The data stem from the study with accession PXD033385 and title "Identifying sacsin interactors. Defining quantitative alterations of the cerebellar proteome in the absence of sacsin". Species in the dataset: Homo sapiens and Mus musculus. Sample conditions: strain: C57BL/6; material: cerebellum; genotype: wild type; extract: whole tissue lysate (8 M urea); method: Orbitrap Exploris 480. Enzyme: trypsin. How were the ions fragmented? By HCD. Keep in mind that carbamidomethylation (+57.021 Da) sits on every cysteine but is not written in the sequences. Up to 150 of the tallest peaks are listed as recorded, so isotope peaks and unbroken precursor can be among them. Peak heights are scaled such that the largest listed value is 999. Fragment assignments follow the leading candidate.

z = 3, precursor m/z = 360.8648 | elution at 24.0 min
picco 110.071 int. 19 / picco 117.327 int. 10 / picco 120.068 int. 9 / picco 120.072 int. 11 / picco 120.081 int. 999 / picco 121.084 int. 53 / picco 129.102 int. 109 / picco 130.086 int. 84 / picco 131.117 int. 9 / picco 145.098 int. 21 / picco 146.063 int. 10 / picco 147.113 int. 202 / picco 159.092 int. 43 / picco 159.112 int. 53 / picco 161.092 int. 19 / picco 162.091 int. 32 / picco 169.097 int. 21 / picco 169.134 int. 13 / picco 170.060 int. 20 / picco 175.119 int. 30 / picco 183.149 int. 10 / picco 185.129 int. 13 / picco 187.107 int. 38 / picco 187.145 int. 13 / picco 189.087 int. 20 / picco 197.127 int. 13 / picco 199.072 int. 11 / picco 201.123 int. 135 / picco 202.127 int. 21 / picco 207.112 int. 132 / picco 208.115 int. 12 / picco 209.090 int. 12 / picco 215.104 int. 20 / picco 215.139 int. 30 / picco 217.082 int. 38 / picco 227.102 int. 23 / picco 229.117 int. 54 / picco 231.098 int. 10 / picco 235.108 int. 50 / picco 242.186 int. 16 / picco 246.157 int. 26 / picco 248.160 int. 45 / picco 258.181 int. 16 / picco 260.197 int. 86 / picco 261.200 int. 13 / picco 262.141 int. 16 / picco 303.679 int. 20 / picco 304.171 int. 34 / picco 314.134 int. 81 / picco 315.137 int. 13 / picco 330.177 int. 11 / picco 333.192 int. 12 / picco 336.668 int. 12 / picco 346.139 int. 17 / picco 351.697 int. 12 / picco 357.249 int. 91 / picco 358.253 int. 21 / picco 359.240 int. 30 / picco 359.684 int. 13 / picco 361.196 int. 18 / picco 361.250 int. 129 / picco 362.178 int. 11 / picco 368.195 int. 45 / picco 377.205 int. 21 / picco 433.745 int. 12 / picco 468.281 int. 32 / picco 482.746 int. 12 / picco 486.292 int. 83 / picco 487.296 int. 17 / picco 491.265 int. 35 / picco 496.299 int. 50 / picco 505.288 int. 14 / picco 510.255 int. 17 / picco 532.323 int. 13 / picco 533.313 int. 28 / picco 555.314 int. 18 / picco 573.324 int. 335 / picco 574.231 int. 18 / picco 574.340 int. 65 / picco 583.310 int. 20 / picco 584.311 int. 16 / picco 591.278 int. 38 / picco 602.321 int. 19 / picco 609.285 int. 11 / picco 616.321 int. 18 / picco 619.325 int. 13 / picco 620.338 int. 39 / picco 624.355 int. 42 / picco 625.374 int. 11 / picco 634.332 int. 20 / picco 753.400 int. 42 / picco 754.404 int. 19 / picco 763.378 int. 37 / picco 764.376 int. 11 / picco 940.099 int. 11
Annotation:
ion	m/z
y1 +R	175.119
y2 +A	246.157
y3 +L	359.240
y4 +H	496.299
y5 +Q	624.355
y6 +E	753.400
y6^2	377.205
y7^2 +L	433.745
y8^2 +D	491.265
b2 +VD	215.104
y5-NH3^2	304.171
y6-H2O^2	368.195
y8-NH3^2	482.746
a2	187.107
imm(H)	110.071
y6 13C	754.404
Proposed peptide: VDLEQHLAR 90%
Modifications: none
Molecular formula: C46H77N15O15
Share of listed intensity explained: 11%
Bond coverage: 8 of 8
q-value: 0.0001
Precursor neutral mass: 1079.573 Da